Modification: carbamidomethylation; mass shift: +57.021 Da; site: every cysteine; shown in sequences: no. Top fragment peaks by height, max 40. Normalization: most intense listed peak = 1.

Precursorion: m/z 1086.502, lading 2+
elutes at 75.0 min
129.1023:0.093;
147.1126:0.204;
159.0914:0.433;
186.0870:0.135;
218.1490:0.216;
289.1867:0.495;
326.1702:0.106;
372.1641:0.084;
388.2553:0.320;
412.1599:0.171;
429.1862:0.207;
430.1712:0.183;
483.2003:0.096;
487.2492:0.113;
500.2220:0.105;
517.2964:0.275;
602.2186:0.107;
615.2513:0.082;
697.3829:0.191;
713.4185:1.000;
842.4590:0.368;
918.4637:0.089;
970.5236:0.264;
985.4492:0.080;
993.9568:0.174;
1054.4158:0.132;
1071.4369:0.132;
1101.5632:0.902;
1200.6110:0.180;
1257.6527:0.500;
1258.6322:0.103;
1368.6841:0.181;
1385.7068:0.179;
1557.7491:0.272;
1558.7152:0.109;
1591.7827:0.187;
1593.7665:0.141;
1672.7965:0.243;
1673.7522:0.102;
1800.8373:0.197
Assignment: ANWGADGDQGVMQEPVEVAAK
Probability correct: 99%
Backbone bonds with an ion: 17 of 20
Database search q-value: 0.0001
Source protein: Hyaluronan/mRNA-binding protein domain-containing protein (Mp_4g04410, A0AAF6B6A8)
Residues: 213-233
Organism: Marchantia polymorpha
Neutral mass: 2170.989 Da
Stretches of unproven order: A1-N2, G7-D8, P15-V16
Annotation:
129.1023:0.093 = y1-H2O;
147.1126:0.204 = y1;
159.0914:0.433 = W immonium;
186.0870:0.135 = b2;
218.1490:0.216 = y2;
289.1867:0.495 = y3;
326.1702:0.106 = int. EPV;
372.1641:0.084 = b3;
388.2553:0.320 = y4;
412.1599:0.171 = b4-NH3;
429.1862:0.207 = b4;
430.1712:0.183 = int. WGAD;
483.2003:0.096 = b5-NH3;
487.2492:0.113 = ?;
500.2220:0.105 = b5;
517.2964:0.275 = y5;
602.2186:0.107 = ?;
615.2513:0.082 = b6;
697.3829:0.191 = ?;
713.4185:1.000 = y7;
842.4590:0.368 = y8;
918.4637:0.089 = ?;
970.5236:0.264 = y9;
985.4492:0.080 = y19-NH3^2;
993.9568:0.174 = y19^2;
1054.4158:0.132 = b11-NH3;
1071.4369:0.132 = b11;
1101.5632:0.902 = y10;
1200.6110:0.180 = y11;
1257.6527:0.500 = y12;
1258.6322:0.103 = ?;
1368.6841:0.181 = y13-NH3;
1385.7068:0.179 = y13;
1557.7491:0.272 = y15;
1558.7152:0.109 = ?;
1591.7827:0.187 = ?;
1593.7665:0.141 = ?;
1672.7965:0.243 = y16;
1673.7522:0.102 = ?;
1800.8373:0.197 = y18

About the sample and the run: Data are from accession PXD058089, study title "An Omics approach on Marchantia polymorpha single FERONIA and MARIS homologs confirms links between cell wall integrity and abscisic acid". Taxonomy: Marchantia polymorpha. Sample details: run type: fraction series; material: thallus with rhizoids; pooled conditions: Tak-1, Tak-2, Mpfer-1, Mpmri-1; extract: strong cation exchange fractionation; fraction: SCX fraction 5. The protease here was trypsin. Measured on Q Exactive Plus (HCD).